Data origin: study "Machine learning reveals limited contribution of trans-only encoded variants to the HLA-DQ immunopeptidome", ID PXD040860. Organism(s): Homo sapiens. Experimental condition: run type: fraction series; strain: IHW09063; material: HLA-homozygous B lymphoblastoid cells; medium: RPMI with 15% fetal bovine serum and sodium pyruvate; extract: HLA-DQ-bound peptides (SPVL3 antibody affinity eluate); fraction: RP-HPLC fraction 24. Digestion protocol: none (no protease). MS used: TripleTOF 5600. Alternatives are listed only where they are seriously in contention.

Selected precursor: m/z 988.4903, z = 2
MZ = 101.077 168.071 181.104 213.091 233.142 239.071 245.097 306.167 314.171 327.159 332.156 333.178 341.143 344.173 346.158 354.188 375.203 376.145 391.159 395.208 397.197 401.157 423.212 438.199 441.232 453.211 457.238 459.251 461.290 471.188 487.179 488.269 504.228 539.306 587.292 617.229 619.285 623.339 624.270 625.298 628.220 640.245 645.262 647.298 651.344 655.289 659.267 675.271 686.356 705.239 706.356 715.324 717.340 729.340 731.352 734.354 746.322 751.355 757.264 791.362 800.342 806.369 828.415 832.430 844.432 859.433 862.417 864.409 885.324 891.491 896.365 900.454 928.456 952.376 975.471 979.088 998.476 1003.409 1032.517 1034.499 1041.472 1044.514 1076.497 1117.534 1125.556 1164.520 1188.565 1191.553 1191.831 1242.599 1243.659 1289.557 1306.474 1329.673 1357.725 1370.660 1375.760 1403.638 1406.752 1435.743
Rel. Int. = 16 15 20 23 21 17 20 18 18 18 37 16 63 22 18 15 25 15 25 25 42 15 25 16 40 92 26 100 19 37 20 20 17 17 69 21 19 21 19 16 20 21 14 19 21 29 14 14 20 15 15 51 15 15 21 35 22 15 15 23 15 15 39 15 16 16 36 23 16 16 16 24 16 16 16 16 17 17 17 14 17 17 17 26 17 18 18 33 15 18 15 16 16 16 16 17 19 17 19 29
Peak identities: 459.251 -> y4, 587.292 -> y5, 341.143 -> internal PDQ, 715.324 -> internal PDQFVQ, 441.232 -> y4-H2O, 471.188 -> b4-NH3, 332.156 -> a3, 862.417 -> b7, 734.354 -> b6, 1191.553 -> b10, 391.159 -> internal DQF, 375.203 -> internal QFV, 900.454 -> y8, 344.173 -> y3-H2O, 233.142 -> y2, 1242.599 -> y11, 327.159 -> internal PTQ, 1076.497 -> b9, 975.471 -> b8, 844.432 -> b7-H2O, 717.340 -> b6-NH3, 706.356 -> a6
Best candidate: FPDQFVQITDPTQPETI, confident, 99%
Modifications: none | Chemical formula: C90H134N20O30 | Theoretical neutral mass: 1974.9575 Da | Precursor error: +4.3 ppm | Measured neutral mass: 1974.966 Da | Order not fixed by the main ion series: F1-V6, P11-T12, P14-E15, T16-I17